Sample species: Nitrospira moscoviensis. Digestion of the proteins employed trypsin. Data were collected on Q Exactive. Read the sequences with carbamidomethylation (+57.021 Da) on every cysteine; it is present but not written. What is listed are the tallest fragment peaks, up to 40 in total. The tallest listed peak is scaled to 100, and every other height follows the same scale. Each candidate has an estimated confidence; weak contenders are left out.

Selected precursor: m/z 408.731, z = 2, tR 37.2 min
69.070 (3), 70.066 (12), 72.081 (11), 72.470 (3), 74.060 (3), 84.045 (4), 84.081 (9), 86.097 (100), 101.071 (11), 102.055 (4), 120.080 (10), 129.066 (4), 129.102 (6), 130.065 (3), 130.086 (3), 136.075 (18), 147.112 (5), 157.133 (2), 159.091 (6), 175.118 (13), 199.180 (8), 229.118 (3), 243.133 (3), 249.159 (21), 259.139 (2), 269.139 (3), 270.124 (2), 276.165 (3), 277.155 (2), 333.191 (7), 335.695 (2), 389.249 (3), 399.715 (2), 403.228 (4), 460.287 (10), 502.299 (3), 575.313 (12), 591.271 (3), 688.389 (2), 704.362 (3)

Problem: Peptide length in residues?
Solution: It has 8 residues.

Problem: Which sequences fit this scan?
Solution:
* GALDALTR 99%

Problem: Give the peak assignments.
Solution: 175.118 [y1+], 276.165 [y2+], 389.249 [y3+], 460.287 [y4+], 575.313 [y5+], 129.066 [b2+], 259.139 [y2-NH3+], 335.695 [y6-H2O++], 101.071 [a2+], 229.118 [int LD], 74.060 [imm. T], 86.097 [imm. L/I]

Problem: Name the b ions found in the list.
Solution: b2.